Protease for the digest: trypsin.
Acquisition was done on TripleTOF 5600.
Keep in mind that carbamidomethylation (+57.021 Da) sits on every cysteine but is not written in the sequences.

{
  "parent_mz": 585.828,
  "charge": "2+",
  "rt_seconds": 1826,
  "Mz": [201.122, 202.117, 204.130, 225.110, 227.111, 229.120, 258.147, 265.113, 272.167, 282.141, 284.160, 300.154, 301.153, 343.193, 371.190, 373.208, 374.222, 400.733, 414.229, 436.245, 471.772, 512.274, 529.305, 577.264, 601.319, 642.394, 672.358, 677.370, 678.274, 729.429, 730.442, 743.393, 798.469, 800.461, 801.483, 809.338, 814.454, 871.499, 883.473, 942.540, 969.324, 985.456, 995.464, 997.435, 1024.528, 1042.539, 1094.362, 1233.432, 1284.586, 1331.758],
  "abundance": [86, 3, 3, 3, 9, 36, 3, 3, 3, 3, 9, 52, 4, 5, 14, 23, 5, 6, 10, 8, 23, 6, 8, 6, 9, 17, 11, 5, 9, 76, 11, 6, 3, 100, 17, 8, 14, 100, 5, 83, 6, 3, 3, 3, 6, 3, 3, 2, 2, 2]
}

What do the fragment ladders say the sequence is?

A neutral mass of 1169.641 Da follows from the precursor at m/z 585.828 with charge 2+.

y series from the C-terminal end, starting value H2O + H+ (19.018):
y ion 373.208: +354.190 = a gap, not read here
y ion 529.305: +156.097 = R
y ion 642.394: +113.089 = L/I
y ion 729.429: +87.035 = S
y ion 800.461: +71.032 = A
y ion 871.499: +71.038 = A
y ion 942.540: +71.041 = A
Remainder from the last y ion to MH+: 228.11 = perhaps D + L/I, or E + V, or M + P (order unknown)

Beginning at a proton (1.007), read the b ions from the N-terminus:
b2 229.120: +228.113 = perhaps D + L/I, or E + V, or M + P (order unknown)
b3 300.154: +71.034 = A
b4 371.190: +71.036 = A
b ion 1024.528: +653.338 = a gap, not read here
Mass difference, last b ion to MH+ minus H2O: 128.11 = K

b 1024.528 plus y 373.208 differs from the neutral mass plus two protons by 226.08 = perhaps E + P (order unknown)

Partial sequence: <228.113>AAASLR<226.08>K. I and L are not distinguished.

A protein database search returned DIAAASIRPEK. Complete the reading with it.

228.113 = DI (calculated 228.111)
226.08 = PE (calculated 226.095)
Whole peptide: calculated 1169.640 Da, measured 1169.641.

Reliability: very high, 99%
Peak annotations: 373.208 y3 | 529.305 y4 | 642.394 y5 | 729.429 y6 | 800.461 y7 | 400.733 y7^2+ | 871.499 y8 | 942.540 y9 | 471.772 y9^2+ | 229.120 b2 | 300.154 b3 | 371.190 b4 | 1024.528 b10 | 258.147 y2-H2O | 512.274 y4-NH3 | 282.141 b3-H2O | 201.122 a2 | 301.153 int. AAAS